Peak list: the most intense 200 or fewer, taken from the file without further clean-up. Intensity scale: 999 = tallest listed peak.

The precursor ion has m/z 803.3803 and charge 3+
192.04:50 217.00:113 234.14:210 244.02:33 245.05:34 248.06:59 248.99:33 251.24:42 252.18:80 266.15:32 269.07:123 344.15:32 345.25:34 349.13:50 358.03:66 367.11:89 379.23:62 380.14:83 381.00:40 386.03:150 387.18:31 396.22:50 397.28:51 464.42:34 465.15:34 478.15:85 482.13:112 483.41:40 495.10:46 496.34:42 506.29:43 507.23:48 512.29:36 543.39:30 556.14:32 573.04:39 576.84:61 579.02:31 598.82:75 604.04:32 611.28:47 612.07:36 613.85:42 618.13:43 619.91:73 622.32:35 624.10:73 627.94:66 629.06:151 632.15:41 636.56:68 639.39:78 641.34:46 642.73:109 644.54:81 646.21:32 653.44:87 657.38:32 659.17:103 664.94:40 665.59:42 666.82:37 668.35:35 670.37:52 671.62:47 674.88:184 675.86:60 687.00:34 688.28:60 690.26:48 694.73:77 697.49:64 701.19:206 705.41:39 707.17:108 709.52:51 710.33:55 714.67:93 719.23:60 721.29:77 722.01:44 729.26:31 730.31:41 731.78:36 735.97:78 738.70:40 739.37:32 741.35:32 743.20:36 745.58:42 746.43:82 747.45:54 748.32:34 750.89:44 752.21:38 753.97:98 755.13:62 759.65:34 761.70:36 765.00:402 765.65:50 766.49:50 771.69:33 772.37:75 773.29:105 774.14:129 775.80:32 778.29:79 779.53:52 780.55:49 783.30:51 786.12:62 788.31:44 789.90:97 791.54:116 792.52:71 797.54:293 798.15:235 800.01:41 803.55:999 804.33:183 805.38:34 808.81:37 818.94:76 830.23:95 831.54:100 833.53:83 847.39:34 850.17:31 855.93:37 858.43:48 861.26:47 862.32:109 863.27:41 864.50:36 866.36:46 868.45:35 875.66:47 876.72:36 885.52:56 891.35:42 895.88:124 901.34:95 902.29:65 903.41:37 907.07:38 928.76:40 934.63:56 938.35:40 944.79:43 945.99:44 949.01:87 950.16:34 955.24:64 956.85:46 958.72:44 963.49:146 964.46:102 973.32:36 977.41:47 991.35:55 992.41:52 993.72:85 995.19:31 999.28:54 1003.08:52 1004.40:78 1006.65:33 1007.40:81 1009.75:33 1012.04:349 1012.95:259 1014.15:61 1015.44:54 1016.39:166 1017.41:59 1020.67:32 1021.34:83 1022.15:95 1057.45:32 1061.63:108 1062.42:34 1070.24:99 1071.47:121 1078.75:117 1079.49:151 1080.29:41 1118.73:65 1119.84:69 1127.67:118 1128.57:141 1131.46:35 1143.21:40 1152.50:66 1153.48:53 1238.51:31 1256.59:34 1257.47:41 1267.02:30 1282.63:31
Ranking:
* DK(+8)DDK(+8)EDEK(+8)EK(+8)DAGNFDQNK(+8), 99%
Calculated mass: 2407.1172 Da
Explained intensity: 24%
Source protein: Probable ATP-dependent RNA helicase DDX46 (DDX46, Q7L014)
Position in protein: 136-155
Organism: Homo sapiens
Measured neutral mass: 2407.119 Da
Fragment matches:
y(19)+++ or y(13)-H2O++: 765.00
prec-H2O+++: 797.54
b(2)-H2O+: 234.14
y(9)+: 1016.39
y(18)++: 1079.49
b(10)++: 629.06
y(13)++: 774.14
y(15)++: 895.88
y(2)+: 269.07
b(19)++ or b(9)+: 1127.67
b(4)+: 482.13
b(7)+: 862.32
y(6)+: 773.29
y(5)+: 659.17
y(14)++: 831.54
b(13)++: 789.90
y(8)+: 901.34
y(7)+: 830.23
b(3)+: 367.11
b(16)++: 949.01
y(10)+: 1152.50
y(8)+ M+1: 902.29
y(10)++: 576.84
y(9)+ M+1: 1017.41
b(8)+: 991.35
y(10)+ M+1: 1153.48
y(3)+: 397.28
y(12)++: 709.52
b(7)+ M+1: 863.27
y(4)+: 512.29
b(10)+: 1256.59
b(17)++: 1006.65
b(6)-H2O+: 729.26
b(10)-H2O+: 1238.51

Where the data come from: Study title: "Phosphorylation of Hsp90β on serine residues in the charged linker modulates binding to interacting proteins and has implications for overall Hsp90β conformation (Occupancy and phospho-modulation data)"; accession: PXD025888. Derived from Homo sapiens. Measurements were performed with Orbitrap Fusion as the instrument. Fragment m/z values are accurate only to about 0.5.